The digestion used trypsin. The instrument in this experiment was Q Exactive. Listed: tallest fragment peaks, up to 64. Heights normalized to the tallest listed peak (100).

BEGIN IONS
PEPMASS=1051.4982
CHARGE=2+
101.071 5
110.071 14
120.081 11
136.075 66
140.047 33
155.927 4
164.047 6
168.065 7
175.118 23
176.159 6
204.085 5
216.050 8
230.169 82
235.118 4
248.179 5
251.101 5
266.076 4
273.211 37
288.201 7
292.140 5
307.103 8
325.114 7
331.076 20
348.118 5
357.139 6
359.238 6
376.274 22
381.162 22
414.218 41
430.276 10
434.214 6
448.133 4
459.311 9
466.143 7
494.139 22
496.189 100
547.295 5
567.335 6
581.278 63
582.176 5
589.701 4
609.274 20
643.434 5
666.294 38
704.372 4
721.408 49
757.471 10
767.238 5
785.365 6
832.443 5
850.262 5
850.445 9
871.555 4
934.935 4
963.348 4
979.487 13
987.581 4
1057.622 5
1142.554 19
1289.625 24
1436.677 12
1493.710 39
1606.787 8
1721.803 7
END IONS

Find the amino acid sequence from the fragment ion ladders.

For the precursor at m/z 1051.4982 in charge state 2+, the neutral mass is 2100.982 Da.

The y ladder begins at 19.018 (water plus a proton) and is read from the C-terminus:
y1 175.118: +156.100 = R
y2 288.201: +113.083 = L/I
y3 359.238: +71.037 = A
y4 430.276: +71.038 = A
y5 567.335: +137.059 = H
y7 721.408: +154.073 = a gap consistent with G + P
y8 850.445: +129.037 = E
y9 979.487: +129.042 = E
y10 1142.554: +163.067 = Y
y11 1289.625: +147.071 = F
y12 1436.677: +147.052 = F
y13 1493.710: +57.033 = G
y14 1606.787: +113.077 = L/I
y15 1721.803: +115.016 = D
From the last y ion to the intact peptide (MH+): 380.19 = C(+47.98) with the terminal +229.16

b ions: N-terminus first, starting mass one proton (1.007):
b1 381.162: +380.155 = C(+47.98) with the terminal +229.16
b2 496.189: +115.027 = D
b3 609.274: +113.085 = L/I
b4 666.294: +57.020 = G

Combined: (+229.16)-C(+47.98)DLGFFYEE(154.073 Da)HAALR. These steps give only the mass of each gap. Each L may be isoleucine.

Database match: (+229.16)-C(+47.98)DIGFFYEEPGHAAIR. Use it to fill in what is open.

- PG: calculated 154.074, observed 154.073
Whole peptide: calculated 2100.978 Da, measured 2100.982.

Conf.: strong
Matched peaks: y1 at 175.12; y2 at 288.20; y3 at 359.24; y4 at 430.28; y5 at 567.34; y7 at 721.41; y8 at 850.45; y9 at 979.49; y10 at 1142.55; y11 at 1289.63; y12 at 1436.68; y13 at 1493.71; y14 at 1606.79; y15 at 1721.80; b1 at 381.16; b2 at 496.19; b3 at 609.27; b4 at 666.29; y7-NH3 at 704.37; y8-H2O at 832.44; a3 at 581.28; int PGH at 292.14; int PGHAA at 434.21; int PGHAAI at 547.30; Imm-H at 110.07; Imm-F at 120.08; Imm-Y at 136.08; cleaved tag at 230.17